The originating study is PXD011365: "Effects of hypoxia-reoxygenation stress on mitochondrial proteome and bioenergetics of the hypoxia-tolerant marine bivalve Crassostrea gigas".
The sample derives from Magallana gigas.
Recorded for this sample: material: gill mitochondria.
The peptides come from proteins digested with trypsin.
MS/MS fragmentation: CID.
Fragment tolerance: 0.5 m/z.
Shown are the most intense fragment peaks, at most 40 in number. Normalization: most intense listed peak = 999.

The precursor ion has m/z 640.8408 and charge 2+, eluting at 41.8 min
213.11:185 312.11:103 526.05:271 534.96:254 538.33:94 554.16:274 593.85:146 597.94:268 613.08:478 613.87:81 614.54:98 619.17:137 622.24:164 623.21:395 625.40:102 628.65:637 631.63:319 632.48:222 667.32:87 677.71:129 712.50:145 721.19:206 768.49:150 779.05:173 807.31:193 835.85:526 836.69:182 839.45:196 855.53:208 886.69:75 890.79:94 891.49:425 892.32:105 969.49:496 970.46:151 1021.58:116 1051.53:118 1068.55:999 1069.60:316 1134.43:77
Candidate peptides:
* LVVNSTEYDIK: high, 99%
Modified residues: none
Formula: C57H93N13O20
Monoisotopic mass: 1279.6660 Da
Peaks accounted for:
* 538.33 = y4
* 667.32 = y5
* 768.49 = y6
* 855.53 = y7
* 969.49 = y8
* 1068.55 = y9
* 534.96 = y9^2
* 213.11 = b2
* 312.11 = b3
* 614.54 = b6
* 1021.58 = b9
* 1134.43 = b10
* 1051.53 = y9-NH3
* 631.63 = precursor-H2O^2
* 970.46 = y8+i
* 1069.60 = y9+i